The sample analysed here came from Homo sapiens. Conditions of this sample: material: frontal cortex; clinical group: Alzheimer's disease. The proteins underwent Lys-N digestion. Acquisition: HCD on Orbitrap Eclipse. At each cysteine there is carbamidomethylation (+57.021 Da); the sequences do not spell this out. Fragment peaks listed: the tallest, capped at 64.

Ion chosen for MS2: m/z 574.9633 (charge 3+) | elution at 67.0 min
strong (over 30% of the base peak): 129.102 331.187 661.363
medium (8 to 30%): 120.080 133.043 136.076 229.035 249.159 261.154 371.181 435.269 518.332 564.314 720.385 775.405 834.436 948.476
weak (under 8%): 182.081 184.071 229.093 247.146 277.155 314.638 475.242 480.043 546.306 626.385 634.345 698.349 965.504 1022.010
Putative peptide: KIYIDSNNNPERFL (99%)
Modified residues: none | Monoisotopic mass: 1721.8737 Da | Precursor error: -3.3 ppm | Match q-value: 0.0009 | Specificity: one end was not made by the enzyme
Interpreted peaks: 661.363 [y5], 331.187 [y5++], 136.076 [imm Y], 564.314 [y4], 834.436 [b7], 120.080 [imm F], 518.332 [b4], 948.476 [b8], 775.405 [y6], 249.159 [int IY-CO], 435.269 [y3], 720.385 [b6], 277.155 [int IY], 546.306 [y4-H2O], 229.093 [int NN]